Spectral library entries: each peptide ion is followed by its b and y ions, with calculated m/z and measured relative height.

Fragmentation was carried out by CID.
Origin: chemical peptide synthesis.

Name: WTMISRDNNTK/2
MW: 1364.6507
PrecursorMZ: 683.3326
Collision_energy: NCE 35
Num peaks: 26
248.1605 10 y2
288.1343 19 b2
296.1403 1 y5^2
362.2034 4 y3
374.1908 2 y6^2
388.1996 1 b6^2
419.1747 11 b3
474.2489 5 y8^2
476.2463 71 y4
532.2588 6 b4
539.7691 52 y9^2
559.7560 3 b9^2
590.2930 50 y10^2
591.2733 16 y5
610.2798 14 b10^2
619.2908 8 b5
747.3744 13 y6
775.3920 12 b6
834.4064 68 y7
890.4189 100 b7
947.4905 38 y8
1004.4619 23 b8
1078.5310 60 y9
1118.5048 27 b9
1179.5786 8 y10
1219.5525 35 b10

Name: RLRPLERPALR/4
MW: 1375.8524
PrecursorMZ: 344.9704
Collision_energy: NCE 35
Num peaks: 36
144.6051 1 y2^2
175.1190 22 y1
175.1203 22 b4^3
212.8150 1 b5^3
213.6504 55 b3^2
228.6501 27 y4^2
255.8292 1 b6^3
262.1768 1 b4^2
270.1924 20 b2
285.5117 1 y7^3
288.2030 43 y2
306.7007 22 y5^2
307.8629 80 b7^3
317.8627 40 y8^3
318.7188 17 b5^2
340.2138 1 b8^3
359.2401 21 y3
363.8929 7 b9^3
369.8964 21 y9^3
371.2219 31 y6^2
383.2401 34 b6^2
407.5911 88 y10^3
426.2935 5 b3
427.7640 35 y7^2
456.2929 54 y4
461.2907 10 b7^2
476.2903 100 y8^2
509.8171 1 b8^2
523.3463 2 b4
545.3356 1 b9^2
554.3409 1 y9^2
601.8777 1 b10^2
612.3940 1 y5
636.4304 1 b5
741.4366 1 y6
765.4730 1 b6

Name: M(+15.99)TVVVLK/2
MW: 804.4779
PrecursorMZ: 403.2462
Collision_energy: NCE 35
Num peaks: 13
147.1128 26 y1
229.6705 1 y4^2
249.0903 54 b2
260.1969 28 y2
279.2047 3 y5^2
329.7285 1 y6^2
359.2653 36 y3
447.2272 10 b4
458.3337 61 y4
546.2956 9 b5
557.4021 100 y5
658.4498 21 y6
659.3796 21 b6

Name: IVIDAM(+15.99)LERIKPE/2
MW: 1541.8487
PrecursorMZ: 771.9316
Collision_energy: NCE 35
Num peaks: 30
245.1132 33 y2
326.2438 1 b3
373.2082 6 y3
386.2216 1 y6^2
441.2708 3 b4
486.2922 2 y4
512.3079 2 b5
516.2813 1 y8^2
529.2892 11 b9^2
551.7999 11 y9^2
585.8312 1 b10^2
609.3134 4 y10^2
642.3933 13 y5
649.8787 4 b11^2
659.3433 4 b6
665.8554 11 y11^2
698.4050 18 b12^2
715.3896 2 y12^2
771.4359 1 y6
772.4274 1 b7
884.5200 6 y7
901.4699 4 b8
1031.5554 4 y8
1057.5710 15 b9
1102.5925 8 y9
1170.6552 57 b10
1217.6195 5 y10
1298.7501 100 b11
1330.7035 4 y11
1429.7720 1 y12

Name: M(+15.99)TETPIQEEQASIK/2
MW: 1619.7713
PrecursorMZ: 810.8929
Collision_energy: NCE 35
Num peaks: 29
249.0903 6 b2
260.1969 1 y2
347.2289 3 y3
378.1329 11 b3
418.2660 5 y4
479.1806 25 b4
523.2798 1 y9^2
546.3246 8 y5
571.8062 12 y10^2
576.2334 1 b5
622.3301 5 y11^2
675.3672 13 y6
686.8514 6 y12^2
689.3174 12 b6
737.3752 2 y13^2
804.4098 13 y7
817.3760 1 b7
932.4683 21 y8
946.4186 6 b8
1045.5524 3 y9
1075.4612 3 b9
1142.6052 100 y10
1203.5198 3 b10
1243.6528 32 y11
1274.5569 6 b11
1361.5890 1 b12
1372.6954 9 y12
1473.7432 1 y13
1474.6730 4 b13

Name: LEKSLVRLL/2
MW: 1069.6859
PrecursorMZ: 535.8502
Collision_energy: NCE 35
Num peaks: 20
243.1339 9 b2
245.1860 2 y2
286.1761 1 b5^2
307.2234 1 y5^2
371.2289 6 b3
401.2871 15 y3
413.7609 9 b7^2
414.7869 100 y7^2
458.2609 11 b4
470.3029 31 b8^2
479.3082 25 y8^2
500.3555 26 y4
571.3450 7 b5
613.4396 30 y5
670.4134 5 b6
700.4716 100 y6
826.5145 5 b7
828.5665 27 y7
939.5986 1 b8
957.6091 1 y8

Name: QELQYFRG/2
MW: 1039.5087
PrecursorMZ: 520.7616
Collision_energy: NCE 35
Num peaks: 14
232.1404 25 y2
258.1085 8 b2
335.6690 8 y5^2
371.1925 14 b3
379.2088 55 y3
392.2110 16 y6^2
483.2456 18 b7^2
499.2511 7 b4
542.2722 100 y4
662.3144 2 b5
670.3307 24 y5
783.4148 21 y6
809.3828 2 b6
912.4574 1 y7

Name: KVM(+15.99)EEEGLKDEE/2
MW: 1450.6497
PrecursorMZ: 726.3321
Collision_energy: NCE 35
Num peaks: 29
228.1707 3 b2
277.1030 5 y2
345.6689 1 y6^2
375.2061 4 b3
392.1300 6 y3
410.1813 1 b7^2
410.1902 1 y7^2
474.7115 1 y8^2
504.2487 8 b4
520.2249 49 y4
530.7708 2 b9^2
588.2843 100 b10^2
612.7505 3 y10^2
633.2913 21 b5
633.3090 21 y5
652.8055 93 b11^2
662.2847 20 y11^2
690.3304 35 y6
762.3339 22 b6
819.3553 28 b7
819.3730 28 y7
932.4393 96 b8
948.4156 21 y8
1060.5343 36 b9
1077.4583 15 y9
1175.5613 16 b10
1224.4937 22 y10
1304.6039 1 b11
1323.5620 17 y11

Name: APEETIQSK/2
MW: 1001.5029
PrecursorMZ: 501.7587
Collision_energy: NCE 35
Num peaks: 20
147.1128 1 y1
169.0972 4 b2
234.1448 5 y2
238.1474 1 y4^2
288.6712 1 y5^2
298.1397 3 b3
353.1925 1 y6^2
362.2034 6 y3
417.7138 1 y7^2
427.1823 5 b4
466.2402 100 y8^2
475.2875 6 y4
528.2300 2 b5
576.3351 12 y5
641.3141 2 b6
705.3777 15 y6
769.3727 2 b7
834.4203 23 y7
856.4047 1 b8
931.4731 1 y8